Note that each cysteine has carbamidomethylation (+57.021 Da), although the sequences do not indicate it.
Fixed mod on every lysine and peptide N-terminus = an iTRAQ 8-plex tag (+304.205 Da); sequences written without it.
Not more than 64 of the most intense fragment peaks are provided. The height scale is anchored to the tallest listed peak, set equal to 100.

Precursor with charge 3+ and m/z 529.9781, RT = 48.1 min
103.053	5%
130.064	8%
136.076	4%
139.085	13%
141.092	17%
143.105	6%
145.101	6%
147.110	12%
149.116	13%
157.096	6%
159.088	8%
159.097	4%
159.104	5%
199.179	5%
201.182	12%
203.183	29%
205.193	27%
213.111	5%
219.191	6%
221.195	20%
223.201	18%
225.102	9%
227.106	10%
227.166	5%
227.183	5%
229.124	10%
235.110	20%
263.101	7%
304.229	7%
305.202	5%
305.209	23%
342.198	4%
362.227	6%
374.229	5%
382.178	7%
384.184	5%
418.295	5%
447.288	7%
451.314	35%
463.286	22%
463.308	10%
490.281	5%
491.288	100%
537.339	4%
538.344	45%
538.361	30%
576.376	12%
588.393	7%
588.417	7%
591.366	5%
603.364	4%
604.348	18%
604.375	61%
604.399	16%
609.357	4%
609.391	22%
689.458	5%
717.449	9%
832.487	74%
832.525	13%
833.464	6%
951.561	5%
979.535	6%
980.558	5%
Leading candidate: WLLDFASK (prob. 0.99)
Mods: only the fixed ones
Elemental formula: C62[13C]14H118N16[15N]2O18
Theoretical neutral mass: 1586.9282 Da
Precursor mass error: -9.9 ppm
Bond coverage: 7 of 7
Protein's organism: Felis catus
Fragment ions: [(451.314, "y1"), (538.344, "y2"), (609.391, "y3"), (305.202, "y3++"), (491.288, "b1"), (604.375, "b2"), (717.449, "b3"), (832.487, "b4"), (979.535, "b5"), (591.366, "y3-H2O"), (463.286, "a1"), (576.376, "a2"), (689.458, "a3"), (951.561, "a5"), (263.101, "DF internal"), (342.198, "LLD internal"), (159.088, "Imm-W"), (305.209, "tag ion")]

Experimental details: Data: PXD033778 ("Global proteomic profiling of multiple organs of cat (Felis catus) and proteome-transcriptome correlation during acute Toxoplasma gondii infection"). In terms of species, the sample is from Felis catus. Experimental condition: time: 7 days post-infection. Protein cleavage by trypsin. The data come from TripleTOF 5600.